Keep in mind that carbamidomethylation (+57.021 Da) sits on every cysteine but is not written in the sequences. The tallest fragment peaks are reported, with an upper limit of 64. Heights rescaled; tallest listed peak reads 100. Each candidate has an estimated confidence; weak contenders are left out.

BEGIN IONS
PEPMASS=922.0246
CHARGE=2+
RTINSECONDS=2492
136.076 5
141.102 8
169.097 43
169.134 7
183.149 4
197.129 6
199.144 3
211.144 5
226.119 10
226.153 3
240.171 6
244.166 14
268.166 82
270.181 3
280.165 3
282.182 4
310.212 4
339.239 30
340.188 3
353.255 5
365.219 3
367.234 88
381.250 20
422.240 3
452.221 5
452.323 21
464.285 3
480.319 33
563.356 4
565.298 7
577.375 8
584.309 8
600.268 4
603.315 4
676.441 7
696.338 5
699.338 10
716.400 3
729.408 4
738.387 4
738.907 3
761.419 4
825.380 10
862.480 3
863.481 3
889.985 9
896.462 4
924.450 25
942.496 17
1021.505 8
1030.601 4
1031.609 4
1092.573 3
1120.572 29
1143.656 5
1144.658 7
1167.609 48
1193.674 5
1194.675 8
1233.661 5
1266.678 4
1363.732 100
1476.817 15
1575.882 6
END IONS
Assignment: PAVVLPVPQPEIMEVPK
Confidence: 99%
Mods: none
Molecular formula: C86H143N19O23S
Precursor error: +1.2 ppm
Intensity explained: 76%
Species: Homo sapiens
Neutral mass: 1842.035 Da
Peak annotations:
ion	m/z
a(2)	141.102
b(2)	169.097
int(PV-CO)	169.134
int(LP-CO)	183.149
int(PV)	197.129
int(VV)	199.144
int(LP)	211.144
int(PQ)	226.119
y(2)-H2O	226.153
a(3)	240.171
y(2)	244.166
b(3)	268.166
int(AVV)	270.181
int(VLP)	310.212
a(4)	339.239
int(PEI)	340.188
b(4)	367.234
int(PVPQ)	422.240
a(5)	452.323
b(5)	480.319
int(PQPEI)	565.298
b(6)	577.375
y(10)++	584.309
int(PEIME)	600.268
y(5)	603.315
b(7)	676.441
int(PQPEIM)	696.338
int(PEIMEV)	699.338
y(6)	716.400
y(13)++	738.907
y(8)	942.496
y(10)	1167.609
y(11)	1266.678
y(12)	1363.732
y(13)	1476.817
y(14)	1575.882
Looks chimeric with: LLLNPTHQIYPVTQPLAPVHNPISV (3+, m/z 921.19): y(8) 862.480, b(9) 1030.601, y(11) 1143.656, b(10) 1193.674

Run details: Taxonomy: Homo sapiens. Fragmentation by HCD.